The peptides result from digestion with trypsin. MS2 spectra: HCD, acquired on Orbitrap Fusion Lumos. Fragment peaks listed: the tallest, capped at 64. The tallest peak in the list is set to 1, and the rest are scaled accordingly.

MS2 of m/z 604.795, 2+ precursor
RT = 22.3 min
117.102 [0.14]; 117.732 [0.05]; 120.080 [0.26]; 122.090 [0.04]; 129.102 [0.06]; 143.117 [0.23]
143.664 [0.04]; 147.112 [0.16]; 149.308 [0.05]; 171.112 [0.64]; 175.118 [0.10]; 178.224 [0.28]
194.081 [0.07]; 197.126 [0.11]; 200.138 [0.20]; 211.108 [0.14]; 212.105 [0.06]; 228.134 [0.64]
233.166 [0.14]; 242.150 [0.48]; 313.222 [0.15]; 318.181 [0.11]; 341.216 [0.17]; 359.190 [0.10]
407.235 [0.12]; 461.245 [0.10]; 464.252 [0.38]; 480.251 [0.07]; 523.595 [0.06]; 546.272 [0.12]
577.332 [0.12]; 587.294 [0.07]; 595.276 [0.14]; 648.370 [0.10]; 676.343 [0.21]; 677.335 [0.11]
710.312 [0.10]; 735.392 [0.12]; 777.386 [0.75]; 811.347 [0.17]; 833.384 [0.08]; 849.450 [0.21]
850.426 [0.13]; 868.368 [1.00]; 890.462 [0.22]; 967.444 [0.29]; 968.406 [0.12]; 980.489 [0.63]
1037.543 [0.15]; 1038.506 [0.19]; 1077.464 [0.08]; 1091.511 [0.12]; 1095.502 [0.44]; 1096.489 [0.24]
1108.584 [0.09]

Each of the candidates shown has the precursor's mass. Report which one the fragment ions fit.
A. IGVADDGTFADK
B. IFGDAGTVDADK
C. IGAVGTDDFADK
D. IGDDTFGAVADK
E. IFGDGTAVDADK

C = IGAVGTDDFADK. Series b and y, matched ions: 6 for A, 3 for B, 11 for C, 3 for D and 3 for E.

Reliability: 0.99
Peak labels: imm(F) (120.080), y1-H2O (129.102), a2 (143.117), y1 (147.112), b2 (171.112), int GAV (228.134), b3 (242.150), a4 (313.222), b4 (341.216), y4 (480.251), y5 (595.276), y6 (710.312), y7 (811.347), y8 (868.368), y9 (967.444), y11-H2O (1077.464), y11 (1095.502)